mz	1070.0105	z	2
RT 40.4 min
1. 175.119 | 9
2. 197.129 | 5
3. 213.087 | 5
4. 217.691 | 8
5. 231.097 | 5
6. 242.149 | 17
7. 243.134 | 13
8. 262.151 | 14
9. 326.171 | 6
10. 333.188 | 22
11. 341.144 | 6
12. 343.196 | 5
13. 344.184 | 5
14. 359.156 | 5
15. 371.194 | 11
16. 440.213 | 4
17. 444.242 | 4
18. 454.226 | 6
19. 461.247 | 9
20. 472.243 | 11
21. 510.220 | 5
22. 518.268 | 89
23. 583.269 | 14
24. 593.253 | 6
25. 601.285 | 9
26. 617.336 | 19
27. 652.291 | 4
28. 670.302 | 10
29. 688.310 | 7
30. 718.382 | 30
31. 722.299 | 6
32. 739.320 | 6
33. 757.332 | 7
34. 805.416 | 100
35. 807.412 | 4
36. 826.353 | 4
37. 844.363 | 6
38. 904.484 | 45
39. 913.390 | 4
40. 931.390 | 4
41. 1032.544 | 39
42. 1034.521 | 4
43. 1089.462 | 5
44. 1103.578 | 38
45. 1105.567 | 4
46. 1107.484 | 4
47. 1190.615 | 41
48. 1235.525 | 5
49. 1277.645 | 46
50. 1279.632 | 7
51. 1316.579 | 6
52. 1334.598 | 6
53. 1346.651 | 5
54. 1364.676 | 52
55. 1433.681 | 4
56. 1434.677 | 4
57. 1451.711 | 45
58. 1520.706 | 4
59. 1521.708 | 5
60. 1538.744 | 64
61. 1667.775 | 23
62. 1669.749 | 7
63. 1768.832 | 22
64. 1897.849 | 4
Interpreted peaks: y1 +R 175.12, y2 +S 262.15, y3 +A 333.19, y4 +Q 461.25, y5 +G 518.27, y6 +V 617.34, y7 +T 718.38, y8 +S 805.42, y9 +V 904.48, y10 +Q 1032.54, y11 +A 1103.58, y12 +S 1190.62, y13 +S 1277.65, y14 +S 1364.68, y15 +S 1451.71, y16 +S 1538.74, y17 +E 1667.78, y18 +T 1768.83, b3 +GAL 242.15, b4 +E 371.19, b5 +T 472.24, b6 +E 601.29, b7 +S 688.31, b12 1107.48, b13 +Q 1235.53, b14 +V 1334.60, y14-H2O 1346.65, y15-H2O 1433.68, y15-NH3 1434.68, y16-NH3 1521.71, b5-H2O 454.23, b6-H2O 583.27, b7-H2O 670.30, b8-H2O 757.33, b9-H2O 844.36, b10-H2O 931.39, b12-H2O 1089.46, a4 343.20, a5 444.24, internal ET-H2O 213.09, internal ET 231.10, internal LE 243.13, internal LET-H2O 326.17, internal LET 344.18
ID: GALETESSSSSAQVSTVGQASR
Assignment confidence: very high
Monoisotopic mass: 2138.0087 Da
Matched intensity: 90%
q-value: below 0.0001
Protein: Trinucleotide repeat-containing gene 6B protein (Tnrc6b, Q8BKI2)
Location: 360-381
Order not shown by the fragments: G1-L3

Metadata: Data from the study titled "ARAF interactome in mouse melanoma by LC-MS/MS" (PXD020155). Sampled organism(s): Mus musculus. Experimental condition: strain: NRAS-mutated mouse melanoma cells; material: cultured melanoma cells; medium: HAM F-12 with 10% fetal bovine serum; extract: anti-ARAF immunoprecipitation, on-bead tryptic digest. Proteins were cut into peptides with trypsin. MS2 spectra: HCD, acquired on Q Exactive HF-X.